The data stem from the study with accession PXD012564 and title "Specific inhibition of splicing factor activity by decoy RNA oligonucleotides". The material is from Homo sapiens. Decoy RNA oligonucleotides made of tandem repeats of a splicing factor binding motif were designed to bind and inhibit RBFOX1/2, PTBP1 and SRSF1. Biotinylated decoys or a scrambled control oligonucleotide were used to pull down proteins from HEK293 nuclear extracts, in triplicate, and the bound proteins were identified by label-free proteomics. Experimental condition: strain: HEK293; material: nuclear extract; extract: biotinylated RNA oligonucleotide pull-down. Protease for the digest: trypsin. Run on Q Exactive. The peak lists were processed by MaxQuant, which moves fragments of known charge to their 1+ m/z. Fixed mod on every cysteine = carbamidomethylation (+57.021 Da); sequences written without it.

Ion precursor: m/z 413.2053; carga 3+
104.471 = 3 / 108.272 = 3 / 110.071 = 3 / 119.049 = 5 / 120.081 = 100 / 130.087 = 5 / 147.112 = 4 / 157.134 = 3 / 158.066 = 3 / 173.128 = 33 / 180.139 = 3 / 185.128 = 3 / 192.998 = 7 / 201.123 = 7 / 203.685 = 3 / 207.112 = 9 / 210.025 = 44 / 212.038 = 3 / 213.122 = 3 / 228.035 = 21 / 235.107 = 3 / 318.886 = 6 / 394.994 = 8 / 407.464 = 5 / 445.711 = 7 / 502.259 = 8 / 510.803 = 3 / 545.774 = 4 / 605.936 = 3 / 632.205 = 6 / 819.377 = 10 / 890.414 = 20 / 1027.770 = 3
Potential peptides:
#1 FSLAEMHFQK - high
Modifications: none
Calculated mass: 1236.5961 Da
Mass error: -1.7 ppm
From protein: Cell division cycle protein 27 homolog (CDC27, P30260)
Organism: Homo sapiens
Order taken from the database: E5-Q9
Fragment annotation: 147.112 y1, 819.377 y6, 890.414 y7, 445.711 y7²⁺, 502.259 y8²⁺, 545.774 y9²⁺, 235.107 b2, 130.087 y1-NH3, 207.112 a2, 157.134 internal LA-CO, 173.128 internal SL-CO, 185.128 internal LA, 201.123 internal SL, 110.071 immonium H, 120.081 immonium F